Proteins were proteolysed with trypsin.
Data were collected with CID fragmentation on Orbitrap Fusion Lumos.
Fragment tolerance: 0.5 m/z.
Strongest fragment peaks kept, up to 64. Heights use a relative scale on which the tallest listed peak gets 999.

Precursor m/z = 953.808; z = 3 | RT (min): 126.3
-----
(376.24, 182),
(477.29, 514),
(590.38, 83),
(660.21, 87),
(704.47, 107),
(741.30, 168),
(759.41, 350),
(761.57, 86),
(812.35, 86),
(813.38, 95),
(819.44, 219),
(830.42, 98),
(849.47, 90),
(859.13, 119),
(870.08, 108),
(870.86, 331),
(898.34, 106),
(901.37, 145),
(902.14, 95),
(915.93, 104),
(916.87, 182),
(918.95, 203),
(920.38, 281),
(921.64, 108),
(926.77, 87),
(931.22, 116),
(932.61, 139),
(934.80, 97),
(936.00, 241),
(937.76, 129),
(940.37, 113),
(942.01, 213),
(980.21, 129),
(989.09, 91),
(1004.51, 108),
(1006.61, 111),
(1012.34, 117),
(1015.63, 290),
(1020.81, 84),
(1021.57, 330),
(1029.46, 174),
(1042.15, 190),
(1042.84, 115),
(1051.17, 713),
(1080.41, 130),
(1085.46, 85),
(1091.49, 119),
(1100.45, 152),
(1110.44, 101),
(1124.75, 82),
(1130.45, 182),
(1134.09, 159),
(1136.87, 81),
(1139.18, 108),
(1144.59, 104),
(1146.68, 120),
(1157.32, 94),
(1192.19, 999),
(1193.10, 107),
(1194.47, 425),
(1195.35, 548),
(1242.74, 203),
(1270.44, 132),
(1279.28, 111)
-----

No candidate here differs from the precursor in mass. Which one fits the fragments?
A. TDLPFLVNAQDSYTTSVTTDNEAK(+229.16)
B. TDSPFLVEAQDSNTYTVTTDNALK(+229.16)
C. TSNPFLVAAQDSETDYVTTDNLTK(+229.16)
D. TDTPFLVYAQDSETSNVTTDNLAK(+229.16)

Selected: C, TSNPFLVAAQDSETDYVTTDNLTK(+229.16). b and y ions matched to peaks: 2 for A, 2 for B, 20 for C and 5 for D.

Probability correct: 99%
Matched peaks: 1192.19 b22^2+, 1051.17 y17^2+, 477.29 y2, 759.41 b7, 870.86 b16^2+, 1021.57 y7, 1015.63 y16^2+, 920.38 y6 or b17^2+, 819.44 y5, 1242.74 b23^2+, 376.24 y1, 1029.46 b10, 1100.45 y18^2+, 901.37 b9, 980.21 y15^2+, 1279.28 y21^2+, 1004.51 y7-17, 704.47 y4, 1144.59 b11, 915.93 y14^2+, 830.42 b8, 813.38 b8-17, 1157.32 y19^2+, 660.21 b6, 812.35 b8-18, 590.38 y3